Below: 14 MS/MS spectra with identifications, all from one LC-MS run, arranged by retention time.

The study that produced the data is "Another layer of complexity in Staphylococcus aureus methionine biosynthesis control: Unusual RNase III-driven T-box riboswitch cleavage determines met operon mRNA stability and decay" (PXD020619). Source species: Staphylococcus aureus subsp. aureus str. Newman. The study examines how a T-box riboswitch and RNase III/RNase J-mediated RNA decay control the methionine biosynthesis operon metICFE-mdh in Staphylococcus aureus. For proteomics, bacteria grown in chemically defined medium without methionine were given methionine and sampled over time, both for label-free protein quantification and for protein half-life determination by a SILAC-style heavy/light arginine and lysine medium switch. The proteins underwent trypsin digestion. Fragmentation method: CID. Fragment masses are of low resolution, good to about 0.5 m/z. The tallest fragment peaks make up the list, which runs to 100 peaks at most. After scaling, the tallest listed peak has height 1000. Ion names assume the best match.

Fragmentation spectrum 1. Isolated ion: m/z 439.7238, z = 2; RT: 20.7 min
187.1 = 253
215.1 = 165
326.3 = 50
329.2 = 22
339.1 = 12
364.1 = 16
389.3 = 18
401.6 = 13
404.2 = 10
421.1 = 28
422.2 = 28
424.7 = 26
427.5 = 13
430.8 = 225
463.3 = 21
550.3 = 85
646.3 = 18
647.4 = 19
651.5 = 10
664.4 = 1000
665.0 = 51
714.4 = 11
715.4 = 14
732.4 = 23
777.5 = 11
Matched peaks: 187.1 is a2; 215.1 is b2; 329.2 is b3; 430.8 is parent-H2O^2; 463.3 is y4; 550.3 is y5; 664.4 is y6; 714.4 is b7-H2O; 732.4 is b7
Proposed peptides: {"TLNSC(+57.02)GVK": "99%"}

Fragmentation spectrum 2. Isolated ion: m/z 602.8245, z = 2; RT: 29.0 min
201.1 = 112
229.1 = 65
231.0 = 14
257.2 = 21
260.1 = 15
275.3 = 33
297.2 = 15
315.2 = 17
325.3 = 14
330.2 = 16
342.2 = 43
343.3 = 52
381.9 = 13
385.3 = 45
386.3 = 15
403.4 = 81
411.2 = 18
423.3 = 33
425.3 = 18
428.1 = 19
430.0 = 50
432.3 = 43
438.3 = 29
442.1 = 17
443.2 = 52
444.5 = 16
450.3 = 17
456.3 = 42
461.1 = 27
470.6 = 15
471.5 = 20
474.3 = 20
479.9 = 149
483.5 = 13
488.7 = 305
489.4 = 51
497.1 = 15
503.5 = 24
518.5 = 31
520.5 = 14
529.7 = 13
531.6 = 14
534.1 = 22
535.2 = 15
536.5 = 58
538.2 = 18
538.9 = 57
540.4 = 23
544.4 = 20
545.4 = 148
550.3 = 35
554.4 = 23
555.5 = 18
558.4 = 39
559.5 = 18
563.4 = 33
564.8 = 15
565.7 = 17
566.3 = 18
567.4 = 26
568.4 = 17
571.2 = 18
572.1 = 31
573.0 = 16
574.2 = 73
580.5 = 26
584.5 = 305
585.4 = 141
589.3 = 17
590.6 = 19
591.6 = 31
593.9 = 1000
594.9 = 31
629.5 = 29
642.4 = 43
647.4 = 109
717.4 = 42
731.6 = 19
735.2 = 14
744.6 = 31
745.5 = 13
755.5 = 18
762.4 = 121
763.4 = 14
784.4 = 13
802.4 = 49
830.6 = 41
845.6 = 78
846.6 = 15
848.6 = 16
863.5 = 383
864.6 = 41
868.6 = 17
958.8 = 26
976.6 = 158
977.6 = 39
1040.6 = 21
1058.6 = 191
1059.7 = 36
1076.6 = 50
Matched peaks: 201.1 is a2; 229.1 is b2; 257.2 is y2-H2O; 275.3 is y2; 342.2 is b3; 385.3 is y3-H2O; 403.4 is y3; 432.3 is y7^2; 443.2 is b4; 479.9 is y8-H2O^2; 488.7 is y8^2; 518.5 is y4; 545.4 is y9^2; 558.4 is b5; 559.5 is b5+i; 593.9 is parent-H2O^2; 647.4 is y5; 762.4 is y6; 763.4 is y6+i; 802.4 is b7; 863.5 is y7; 864.6 is y7+i; 976.6 is y8; 977.6 is y8+i; 1040.6 is b9-H2O; 1058.6 is b9; 1059.7 is b9+i
Proposed peptides: {"DIITDEDKKK": "99%"}

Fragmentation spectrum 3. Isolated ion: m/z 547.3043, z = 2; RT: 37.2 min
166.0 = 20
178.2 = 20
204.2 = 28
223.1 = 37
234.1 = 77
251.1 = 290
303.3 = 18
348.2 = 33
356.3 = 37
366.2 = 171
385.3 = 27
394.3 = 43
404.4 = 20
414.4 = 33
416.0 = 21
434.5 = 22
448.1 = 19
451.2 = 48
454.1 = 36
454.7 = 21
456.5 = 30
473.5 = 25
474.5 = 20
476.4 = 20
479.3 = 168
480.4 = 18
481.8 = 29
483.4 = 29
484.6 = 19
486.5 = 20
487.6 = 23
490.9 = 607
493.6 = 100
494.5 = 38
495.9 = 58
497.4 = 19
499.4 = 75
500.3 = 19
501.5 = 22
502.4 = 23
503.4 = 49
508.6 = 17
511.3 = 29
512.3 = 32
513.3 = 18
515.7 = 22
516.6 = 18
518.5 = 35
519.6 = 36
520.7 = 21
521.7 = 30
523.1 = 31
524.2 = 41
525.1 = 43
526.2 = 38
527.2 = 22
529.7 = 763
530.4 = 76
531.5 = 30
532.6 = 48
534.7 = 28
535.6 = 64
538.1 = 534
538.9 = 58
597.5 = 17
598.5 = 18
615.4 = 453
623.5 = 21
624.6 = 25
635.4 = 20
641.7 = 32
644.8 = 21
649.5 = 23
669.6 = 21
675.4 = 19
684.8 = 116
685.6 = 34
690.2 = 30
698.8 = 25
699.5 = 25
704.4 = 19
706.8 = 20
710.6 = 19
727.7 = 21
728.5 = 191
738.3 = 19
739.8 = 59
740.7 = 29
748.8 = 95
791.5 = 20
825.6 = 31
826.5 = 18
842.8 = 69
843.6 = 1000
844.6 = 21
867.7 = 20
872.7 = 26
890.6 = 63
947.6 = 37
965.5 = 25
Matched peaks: 204.2 is y2; 251.1 is b2; 303.3 is y3; 348.2 is b3-H2O; 366.2 is b3; 479.3 is b4; 480.4 is b4+i; 490.9 is y9^2; 518.5 is y5; 538.1 is parent-H2O^2; 615.4 is y6; 728.5 is y7; 791.5 is b7; 825.6 is y8-H2O; 843.6 is y8; 844.6 is y8+i; 890.6 is b8; 947.6 is b9
Proposed peptides: {"LHDIPNTVGK": "99%"}

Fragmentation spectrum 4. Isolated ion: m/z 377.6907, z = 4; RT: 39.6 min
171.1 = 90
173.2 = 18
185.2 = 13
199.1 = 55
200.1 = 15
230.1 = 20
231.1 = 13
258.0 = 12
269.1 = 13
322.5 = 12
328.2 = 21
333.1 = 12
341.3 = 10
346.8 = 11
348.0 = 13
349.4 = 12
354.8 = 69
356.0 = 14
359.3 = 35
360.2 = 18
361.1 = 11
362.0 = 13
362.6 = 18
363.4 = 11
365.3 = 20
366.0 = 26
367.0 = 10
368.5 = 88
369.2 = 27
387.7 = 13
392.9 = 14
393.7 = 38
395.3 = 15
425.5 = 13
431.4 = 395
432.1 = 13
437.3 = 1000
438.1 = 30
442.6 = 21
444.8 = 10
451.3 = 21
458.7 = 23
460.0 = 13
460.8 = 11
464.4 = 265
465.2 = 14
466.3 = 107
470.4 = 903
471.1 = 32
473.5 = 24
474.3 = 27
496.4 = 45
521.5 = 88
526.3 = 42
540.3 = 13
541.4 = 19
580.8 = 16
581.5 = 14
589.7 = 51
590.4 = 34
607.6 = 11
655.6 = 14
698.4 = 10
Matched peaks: 171.1 is a2; 199.1 is b2; 431.4 is y11-H2O^3; 437.3 is y11^3; 464.4 is y12-H2O^3; 470.4 is y12^3; 521.5 is y9^2; 526.3 is y4; 589.7 is y10^2
Proposed peptides: {"VVMHTNKGDMTFK": "99%"}

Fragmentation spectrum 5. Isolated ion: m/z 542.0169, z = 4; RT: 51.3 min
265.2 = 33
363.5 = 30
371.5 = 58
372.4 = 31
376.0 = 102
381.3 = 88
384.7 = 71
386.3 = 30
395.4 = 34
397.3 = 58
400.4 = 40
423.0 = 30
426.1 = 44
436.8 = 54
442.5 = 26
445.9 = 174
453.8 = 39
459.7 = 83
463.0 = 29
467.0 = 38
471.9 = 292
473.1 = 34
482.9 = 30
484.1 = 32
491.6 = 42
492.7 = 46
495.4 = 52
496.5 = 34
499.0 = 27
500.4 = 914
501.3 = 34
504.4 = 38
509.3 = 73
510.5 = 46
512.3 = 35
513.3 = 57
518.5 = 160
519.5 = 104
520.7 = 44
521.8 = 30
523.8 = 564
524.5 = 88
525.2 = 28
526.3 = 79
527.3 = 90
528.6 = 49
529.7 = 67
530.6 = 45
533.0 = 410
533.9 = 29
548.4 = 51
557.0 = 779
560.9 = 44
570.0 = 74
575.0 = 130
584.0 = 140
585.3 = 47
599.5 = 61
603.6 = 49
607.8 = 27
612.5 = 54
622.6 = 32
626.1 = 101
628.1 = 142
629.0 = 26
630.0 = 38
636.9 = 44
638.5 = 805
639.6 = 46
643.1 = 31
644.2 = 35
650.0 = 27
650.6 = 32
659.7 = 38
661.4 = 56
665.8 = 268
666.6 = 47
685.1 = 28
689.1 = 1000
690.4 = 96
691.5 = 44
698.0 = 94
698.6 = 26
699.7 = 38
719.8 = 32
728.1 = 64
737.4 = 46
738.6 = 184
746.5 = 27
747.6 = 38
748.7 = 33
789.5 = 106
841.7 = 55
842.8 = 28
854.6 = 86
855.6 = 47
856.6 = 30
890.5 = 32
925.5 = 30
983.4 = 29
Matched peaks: 445.9 is b9^2; 459.7 is y13^3; 471.9 is y9^2; 500.4 is y10^2; 518.5 is b10-H2O^2; 527.3 is b10^2; 557.0 is y11^2; 575.0 is b11-H2O^2 or y16^3; 584.0 is b11^2; 638.5 is y12^2; 689.1 is y13^2; 690.4 is b7; 691.5 is b7+i; 738.6 is y14^2; 789.5 is b8; 890.5 is b9
Proposed peptides: {"AKDGASC(+57.02)VTYIGPNGAGHYVK": "99%"}

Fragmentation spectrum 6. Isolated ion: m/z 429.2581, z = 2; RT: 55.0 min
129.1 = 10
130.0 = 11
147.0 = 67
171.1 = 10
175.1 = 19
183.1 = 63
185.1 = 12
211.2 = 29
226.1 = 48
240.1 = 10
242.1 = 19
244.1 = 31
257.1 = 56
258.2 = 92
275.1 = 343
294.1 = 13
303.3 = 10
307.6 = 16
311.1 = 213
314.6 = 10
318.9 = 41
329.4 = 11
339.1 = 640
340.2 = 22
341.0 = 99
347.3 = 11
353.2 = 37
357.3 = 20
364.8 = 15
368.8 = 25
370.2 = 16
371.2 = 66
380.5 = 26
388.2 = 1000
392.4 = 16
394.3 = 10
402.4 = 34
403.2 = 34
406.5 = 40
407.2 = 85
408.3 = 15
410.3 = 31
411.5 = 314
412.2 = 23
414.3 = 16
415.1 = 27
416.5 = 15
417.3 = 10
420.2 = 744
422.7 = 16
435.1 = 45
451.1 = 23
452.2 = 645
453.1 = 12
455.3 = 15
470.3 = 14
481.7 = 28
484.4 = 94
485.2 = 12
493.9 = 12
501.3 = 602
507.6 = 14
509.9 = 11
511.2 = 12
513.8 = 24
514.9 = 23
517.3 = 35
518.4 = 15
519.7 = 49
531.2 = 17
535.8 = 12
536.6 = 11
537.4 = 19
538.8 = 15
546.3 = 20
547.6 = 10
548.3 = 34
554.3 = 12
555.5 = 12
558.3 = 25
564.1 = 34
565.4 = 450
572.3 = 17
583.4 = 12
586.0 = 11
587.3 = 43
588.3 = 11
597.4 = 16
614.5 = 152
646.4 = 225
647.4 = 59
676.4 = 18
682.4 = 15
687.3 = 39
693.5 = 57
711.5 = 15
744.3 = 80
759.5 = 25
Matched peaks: 147.0 is y1; 226.1 is b2-H2O; 244.1 is b2; 257.1 is y2-H2O; 258.2 is y2-NH3; 275.1 is y2; 339.1 is b3-H2O; 357.3 is b3; 371.2 is y3-NH3; 388.2 is y3; 420.2 is parent-H2O^2; 452.2 is b4-H2O; 453.1 is b4-H2O+i; 501.3 is y4; 565.4 is b5-H2O; 614.5 is y5; 693.5 is b6-H2O
Proposed peptides: {"ENLLLQK": "99%"}

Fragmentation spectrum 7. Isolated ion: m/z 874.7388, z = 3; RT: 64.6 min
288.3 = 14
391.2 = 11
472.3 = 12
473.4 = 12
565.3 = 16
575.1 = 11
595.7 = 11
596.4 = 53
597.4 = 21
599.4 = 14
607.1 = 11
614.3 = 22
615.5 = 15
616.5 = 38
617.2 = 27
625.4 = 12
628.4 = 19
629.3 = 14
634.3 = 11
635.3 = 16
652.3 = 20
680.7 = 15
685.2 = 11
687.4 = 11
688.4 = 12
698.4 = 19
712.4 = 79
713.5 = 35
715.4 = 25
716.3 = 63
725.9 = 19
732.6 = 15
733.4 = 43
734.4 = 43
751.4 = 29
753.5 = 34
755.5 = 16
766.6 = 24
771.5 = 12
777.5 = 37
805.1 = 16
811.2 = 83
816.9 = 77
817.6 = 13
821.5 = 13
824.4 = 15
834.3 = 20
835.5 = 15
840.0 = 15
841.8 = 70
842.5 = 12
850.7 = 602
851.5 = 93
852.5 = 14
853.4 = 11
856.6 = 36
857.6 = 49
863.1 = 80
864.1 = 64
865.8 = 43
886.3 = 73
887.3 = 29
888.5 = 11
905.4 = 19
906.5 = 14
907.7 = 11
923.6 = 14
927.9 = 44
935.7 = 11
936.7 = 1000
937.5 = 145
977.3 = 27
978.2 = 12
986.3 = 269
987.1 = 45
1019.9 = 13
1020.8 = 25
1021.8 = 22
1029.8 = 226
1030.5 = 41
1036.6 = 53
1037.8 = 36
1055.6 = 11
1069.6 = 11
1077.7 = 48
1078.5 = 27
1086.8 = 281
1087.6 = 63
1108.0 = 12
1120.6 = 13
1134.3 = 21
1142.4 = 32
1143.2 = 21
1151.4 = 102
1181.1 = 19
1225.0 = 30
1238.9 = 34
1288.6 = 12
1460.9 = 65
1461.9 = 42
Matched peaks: 715.4 is b15-H2O^2; 734.4 is b7-NH3; 751.4 is b7; 753.5 is y6; 766.6 is y14^2; 811.2 is y23-NH3^3 or y23-H2O^3; 850.7 is y16^2; 886.3 is y17^2; 936.7 is y18^2; 986.3 is y19^2; 1029.8 is y20^2; 1086.8 is y21^2; 1151.4 is y22^2
Proposed peptides: {"SSFENSVTAPAGNQGHGLDKSEFDK": "99%"}

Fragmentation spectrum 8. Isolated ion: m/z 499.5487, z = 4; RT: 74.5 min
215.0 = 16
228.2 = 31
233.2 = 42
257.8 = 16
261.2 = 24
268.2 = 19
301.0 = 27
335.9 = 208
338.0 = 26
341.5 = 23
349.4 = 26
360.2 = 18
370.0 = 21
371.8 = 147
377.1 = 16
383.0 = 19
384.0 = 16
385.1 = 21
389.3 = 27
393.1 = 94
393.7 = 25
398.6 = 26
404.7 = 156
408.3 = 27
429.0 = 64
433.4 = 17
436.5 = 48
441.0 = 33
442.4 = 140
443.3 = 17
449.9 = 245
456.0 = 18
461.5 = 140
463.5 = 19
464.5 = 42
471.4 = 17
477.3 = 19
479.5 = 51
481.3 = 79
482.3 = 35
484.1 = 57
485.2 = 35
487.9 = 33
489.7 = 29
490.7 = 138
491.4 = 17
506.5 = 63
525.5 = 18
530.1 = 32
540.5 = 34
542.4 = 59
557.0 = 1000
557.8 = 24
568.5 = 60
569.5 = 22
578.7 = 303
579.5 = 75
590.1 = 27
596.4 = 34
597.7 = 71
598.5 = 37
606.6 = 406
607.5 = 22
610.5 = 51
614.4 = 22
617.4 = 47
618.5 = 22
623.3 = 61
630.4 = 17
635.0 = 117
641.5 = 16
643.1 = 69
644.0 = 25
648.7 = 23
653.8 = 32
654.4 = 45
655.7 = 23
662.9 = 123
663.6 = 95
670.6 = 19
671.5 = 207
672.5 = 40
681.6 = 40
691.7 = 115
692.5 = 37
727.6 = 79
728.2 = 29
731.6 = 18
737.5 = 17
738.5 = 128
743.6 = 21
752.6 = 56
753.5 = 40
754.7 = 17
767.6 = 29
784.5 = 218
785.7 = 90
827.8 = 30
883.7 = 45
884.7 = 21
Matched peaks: 228.2 is b2; 335.9 is y5^2; 371.8 is y9^3; 393.1 is b7^2 or y6^2; 404.7 is y10^3; 442.4 is b8^2 or y11^3; 449.9 is y7^2; 557.0 is y9^2; 606.6 is y10^2; 662.9 is y11^2; 671.5 is b6; 672.5 is b6+i; 784.5 is b7; 883.7 is b8
Proposed peptides: {"KVNSLEIVTLLDKPNRR": "99%"}

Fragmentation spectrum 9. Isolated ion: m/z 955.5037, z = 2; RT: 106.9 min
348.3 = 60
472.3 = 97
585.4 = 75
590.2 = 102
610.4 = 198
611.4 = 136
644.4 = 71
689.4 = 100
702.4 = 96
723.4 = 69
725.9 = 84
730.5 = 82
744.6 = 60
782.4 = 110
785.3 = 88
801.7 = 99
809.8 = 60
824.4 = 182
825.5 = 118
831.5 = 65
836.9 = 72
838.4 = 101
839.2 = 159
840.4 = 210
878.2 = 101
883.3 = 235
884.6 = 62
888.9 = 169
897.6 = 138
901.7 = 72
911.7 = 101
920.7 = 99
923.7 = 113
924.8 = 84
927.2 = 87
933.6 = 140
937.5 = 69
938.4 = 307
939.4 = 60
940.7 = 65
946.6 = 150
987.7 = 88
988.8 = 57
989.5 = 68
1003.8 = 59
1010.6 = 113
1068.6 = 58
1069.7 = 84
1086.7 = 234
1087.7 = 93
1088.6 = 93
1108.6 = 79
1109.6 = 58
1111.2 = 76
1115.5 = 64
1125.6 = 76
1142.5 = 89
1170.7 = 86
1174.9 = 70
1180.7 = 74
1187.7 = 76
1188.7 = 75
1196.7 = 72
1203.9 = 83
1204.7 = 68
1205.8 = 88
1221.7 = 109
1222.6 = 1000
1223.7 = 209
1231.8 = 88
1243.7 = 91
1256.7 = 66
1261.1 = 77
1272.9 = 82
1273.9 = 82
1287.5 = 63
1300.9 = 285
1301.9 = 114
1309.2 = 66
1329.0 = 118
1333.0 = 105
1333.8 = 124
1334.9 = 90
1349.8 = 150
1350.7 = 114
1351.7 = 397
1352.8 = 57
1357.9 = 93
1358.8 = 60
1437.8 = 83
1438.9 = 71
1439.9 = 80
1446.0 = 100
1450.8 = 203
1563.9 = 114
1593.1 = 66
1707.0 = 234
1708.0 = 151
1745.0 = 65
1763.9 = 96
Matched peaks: 610.4 is y6; 723.4 is y7; 730.5 is b6; 824.4 is y8; 825.5 is y8+i; 831.5 is b7; 923.7 is y9; 924.8 is y9+i; 946.6 is parent-H2O^2; 987.7 is b9; 988.8 is b9+i; 1068.6 is b10-H2O; 1069.7 is b10-NH3; 1086.7 is b10; 1087.7 is b10+i; 1170.7 is b11-NH3; 1180.7 is y12; 1187.7 is b11; 1300.9 is b12; 1301.9 is b12+i; 1357.9 is b13; 1358.8 is b13+i; 1439.9 is y14-NH3; 1707.0 is b16; 1708.0 is b16+i; 1763.9 is b17
Proposed peptides: {"RLSPFETGVVTIGSFDGK": "99%"}

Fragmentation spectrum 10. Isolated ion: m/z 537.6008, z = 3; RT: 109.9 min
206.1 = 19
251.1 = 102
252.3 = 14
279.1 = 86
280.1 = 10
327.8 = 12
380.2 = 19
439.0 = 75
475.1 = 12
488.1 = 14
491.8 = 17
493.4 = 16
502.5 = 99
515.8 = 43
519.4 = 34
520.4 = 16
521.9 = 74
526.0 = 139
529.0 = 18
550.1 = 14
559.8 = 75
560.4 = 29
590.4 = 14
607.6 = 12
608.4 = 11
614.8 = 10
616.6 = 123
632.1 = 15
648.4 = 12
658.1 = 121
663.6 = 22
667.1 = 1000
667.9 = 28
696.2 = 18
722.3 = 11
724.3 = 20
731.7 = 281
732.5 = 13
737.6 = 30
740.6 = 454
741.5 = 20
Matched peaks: 251.1 is a2; 279.1 is b2; 502.5 is y9^2; 559.8 is y10^2; 616.6 is y11^2; 658.1 is y12-H2O^2; 667.1 is y12^2; 731.7 is y13-H2O^2 or y13-NH3^2; 740.6 is y13^2
Proposed peptides: {"MFTIDFSDHTGLVK": "99%"}

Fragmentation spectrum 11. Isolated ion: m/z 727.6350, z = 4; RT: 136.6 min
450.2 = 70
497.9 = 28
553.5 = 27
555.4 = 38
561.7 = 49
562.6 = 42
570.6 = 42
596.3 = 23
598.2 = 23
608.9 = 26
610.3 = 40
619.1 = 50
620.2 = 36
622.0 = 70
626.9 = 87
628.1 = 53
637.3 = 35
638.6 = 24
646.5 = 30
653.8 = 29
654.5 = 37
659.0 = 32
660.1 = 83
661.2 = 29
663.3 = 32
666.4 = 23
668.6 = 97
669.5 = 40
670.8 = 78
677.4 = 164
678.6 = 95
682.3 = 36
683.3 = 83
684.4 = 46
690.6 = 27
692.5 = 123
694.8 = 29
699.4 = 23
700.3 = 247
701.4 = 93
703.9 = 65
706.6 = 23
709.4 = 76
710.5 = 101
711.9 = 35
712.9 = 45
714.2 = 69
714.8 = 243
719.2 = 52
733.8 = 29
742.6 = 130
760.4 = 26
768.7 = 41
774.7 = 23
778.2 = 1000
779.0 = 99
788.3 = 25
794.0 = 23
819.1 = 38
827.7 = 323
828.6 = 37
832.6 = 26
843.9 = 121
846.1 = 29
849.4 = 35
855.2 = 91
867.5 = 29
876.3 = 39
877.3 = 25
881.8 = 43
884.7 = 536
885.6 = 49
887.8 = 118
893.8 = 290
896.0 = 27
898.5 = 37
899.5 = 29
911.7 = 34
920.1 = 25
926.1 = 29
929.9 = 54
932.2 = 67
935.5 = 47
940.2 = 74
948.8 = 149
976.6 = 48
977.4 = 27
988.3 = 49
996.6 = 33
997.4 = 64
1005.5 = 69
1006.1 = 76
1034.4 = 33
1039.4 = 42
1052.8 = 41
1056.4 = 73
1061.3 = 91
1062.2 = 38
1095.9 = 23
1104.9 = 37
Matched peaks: 677.4 is b12^2; 683.3 is b6-NH3; 684.4 is b6-NH3+i; 700.3 is b6; 701.4 is b6+i; 742.6 is y12^2; 778.2 is y13^2; 827.7 is y14^2; 855.2 is y22^3; 884.7 is y15^2; 893.8 is y23^3; 948.8 is y16^2
Proposed peptides: {"NDDKNLPTNQNVAQLVEDLRLEIQK": "99%"}

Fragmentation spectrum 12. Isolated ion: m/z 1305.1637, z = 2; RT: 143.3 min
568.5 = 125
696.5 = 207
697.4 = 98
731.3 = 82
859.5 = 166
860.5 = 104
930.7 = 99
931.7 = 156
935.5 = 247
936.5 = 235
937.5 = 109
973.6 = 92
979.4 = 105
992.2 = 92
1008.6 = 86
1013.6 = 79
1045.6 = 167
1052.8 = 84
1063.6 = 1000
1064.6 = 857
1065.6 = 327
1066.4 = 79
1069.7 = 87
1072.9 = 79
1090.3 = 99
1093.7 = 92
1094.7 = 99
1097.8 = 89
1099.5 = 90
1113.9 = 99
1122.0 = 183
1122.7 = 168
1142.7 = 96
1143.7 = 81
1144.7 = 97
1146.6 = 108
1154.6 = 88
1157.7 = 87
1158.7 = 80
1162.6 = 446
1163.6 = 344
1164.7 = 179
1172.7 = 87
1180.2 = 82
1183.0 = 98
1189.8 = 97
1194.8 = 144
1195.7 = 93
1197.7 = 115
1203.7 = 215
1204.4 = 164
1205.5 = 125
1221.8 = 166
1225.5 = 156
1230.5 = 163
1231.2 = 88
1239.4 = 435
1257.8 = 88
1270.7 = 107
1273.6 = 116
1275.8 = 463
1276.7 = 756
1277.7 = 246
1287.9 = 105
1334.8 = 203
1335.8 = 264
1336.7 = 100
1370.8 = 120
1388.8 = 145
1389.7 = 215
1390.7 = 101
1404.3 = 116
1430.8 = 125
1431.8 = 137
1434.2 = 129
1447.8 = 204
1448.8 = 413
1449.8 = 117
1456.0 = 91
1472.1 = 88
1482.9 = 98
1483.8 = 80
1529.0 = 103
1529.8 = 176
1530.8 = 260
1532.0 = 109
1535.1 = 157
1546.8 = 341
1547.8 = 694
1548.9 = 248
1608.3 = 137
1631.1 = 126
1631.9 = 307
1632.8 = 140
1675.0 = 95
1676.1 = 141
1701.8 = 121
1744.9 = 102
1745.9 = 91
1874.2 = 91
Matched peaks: 935.5 is y8; 1045.6 is y9-H2O; 1063.6 is y9; 1064.6 is y9+i; 1093.7 is b9; 1144.7 is y10-H2O; 1162.6 is y10; 1163.6 is y10+i; 1275.8 is y11; 1334.8 is b11; 1370.8 is y12-H2O; 1388.8 is y12; 1430.8 is b12-NH3; 1431.8 is b12-NH3+i; 1447.8 is b12; 1529.8 is b13-NH3; 1546.8 is b13; 1631.1 is y14; 1675.0 is b14
Proposed peptides: {"M(+15.99)SQVFQEINQIIVKPLDEIYAD": "99%"}

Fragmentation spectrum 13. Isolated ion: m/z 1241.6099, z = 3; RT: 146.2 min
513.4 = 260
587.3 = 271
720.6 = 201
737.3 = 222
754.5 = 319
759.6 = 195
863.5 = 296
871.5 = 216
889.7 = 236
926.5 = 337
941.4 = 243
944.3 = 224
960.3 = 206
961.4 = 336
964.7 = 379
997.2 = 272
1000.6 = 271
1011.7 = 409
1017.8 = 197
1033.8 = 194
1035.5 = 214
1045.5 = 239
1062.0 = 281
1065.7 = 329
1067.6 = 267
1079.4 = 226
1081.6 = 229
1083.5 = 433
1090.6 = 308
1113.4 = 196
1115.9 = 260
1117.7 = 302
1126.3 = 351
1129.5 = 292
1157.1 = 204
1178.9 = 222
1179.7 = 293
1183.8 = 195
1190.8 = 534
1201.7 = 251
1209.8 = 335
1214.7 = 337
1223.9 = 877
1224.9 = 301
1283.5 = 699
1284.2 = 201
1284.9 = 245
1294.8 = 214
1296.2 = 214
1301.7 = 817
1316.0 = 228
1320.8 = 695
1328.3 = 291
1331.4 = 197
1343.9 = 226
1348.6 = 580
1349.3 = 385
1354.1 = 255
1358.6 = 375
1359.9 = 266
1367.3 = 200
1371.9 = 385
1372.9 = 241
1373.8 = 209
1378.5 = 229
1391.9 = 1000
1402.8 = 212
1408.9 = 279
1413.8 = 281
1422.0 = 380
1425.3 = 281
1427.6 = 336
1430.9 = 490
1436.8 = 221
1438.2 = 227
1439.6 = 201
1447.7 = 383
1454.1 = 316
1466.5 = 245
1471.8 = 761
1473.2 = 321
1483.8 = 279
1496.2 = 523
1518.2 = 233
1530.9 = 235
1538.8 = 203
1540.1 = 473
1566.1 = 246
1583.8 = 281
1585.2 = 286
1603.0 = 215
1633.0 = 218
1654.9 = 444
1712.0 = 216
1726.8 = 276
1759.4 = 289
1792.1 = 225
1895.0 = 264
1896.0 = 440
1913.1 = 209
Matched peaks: 1011.7 is b17^2; 1083.5 is b9; 1126.3 is b19^2; 1190.8 is b20^2; 1214.7 is y20^2; 1283.5 is b21^2; 1320.8 is y22^2; 1343.9 is y11; 1425.3 is b24^2; 1427.6 is y24^2; 1496.2 is y25^2
Proposed peptides: {"FIEDIDHVNPDEVRVEDIDEWIGLLDQLEEK": "90%"}

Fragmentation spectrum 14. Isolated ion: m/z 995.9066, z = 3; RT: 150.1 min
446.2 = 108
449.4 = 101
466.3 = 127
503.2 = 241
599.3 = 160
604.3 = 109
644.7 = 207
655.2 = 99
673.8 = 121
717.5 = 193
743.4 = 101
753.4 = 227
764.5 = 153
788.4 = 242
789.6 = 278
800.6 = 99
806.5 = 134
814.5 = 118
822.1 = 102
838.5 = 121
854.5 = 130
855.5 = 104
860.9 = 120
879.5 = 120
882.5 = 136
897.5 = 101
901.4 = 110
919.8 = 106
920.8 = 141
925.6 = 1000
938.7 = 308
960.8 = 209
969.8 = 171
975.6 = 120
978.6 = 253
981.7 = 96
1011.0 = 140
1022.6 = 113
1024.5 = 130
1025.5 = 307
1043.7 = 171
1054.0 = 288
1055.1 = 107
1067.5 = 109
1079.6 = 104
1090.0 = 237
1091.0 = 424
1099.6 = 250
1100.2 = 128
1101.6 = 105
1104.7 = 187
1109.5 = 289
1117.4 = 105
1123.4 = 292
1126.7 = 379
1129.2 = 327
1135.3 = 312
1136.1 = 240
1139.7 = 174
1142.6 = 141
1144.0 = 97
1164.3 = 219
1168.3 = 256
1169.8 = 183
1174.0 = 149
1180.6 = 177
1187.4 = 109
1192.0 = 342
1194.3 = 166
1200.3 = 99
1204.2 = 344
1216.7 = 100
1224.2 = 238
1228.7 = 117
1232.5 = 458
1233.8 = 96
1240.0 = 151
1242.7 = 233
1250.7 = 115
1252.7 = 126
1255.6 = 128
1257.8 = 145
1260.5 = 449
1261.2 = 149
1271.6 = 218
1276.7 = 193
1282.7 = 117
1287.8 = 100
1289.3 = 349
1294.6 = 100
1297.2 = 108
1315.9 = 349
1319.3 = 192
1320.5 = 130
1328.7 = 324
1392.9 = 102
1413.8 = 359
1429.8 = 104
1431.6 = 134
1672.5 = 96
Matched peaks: 446.2 is y4; 503.2 is y5; 604.3 is y6; 717.5 is y7; 788.4 is y8; 901.4 is y9; 920.8 is y18^2; 1099.6 is b21^2; 1135.3 is b22^2; 1192.0 is b23^2; 1242.7 is b12-NH3 or b24^2; 1257.8 is y12; 1328.7 is b26^2 or b13-H2O; 1413.8 is y14
Proposed peptides: {"NLIGLQSHLLGLSLIGVNEILAITGDPSK": "99%"}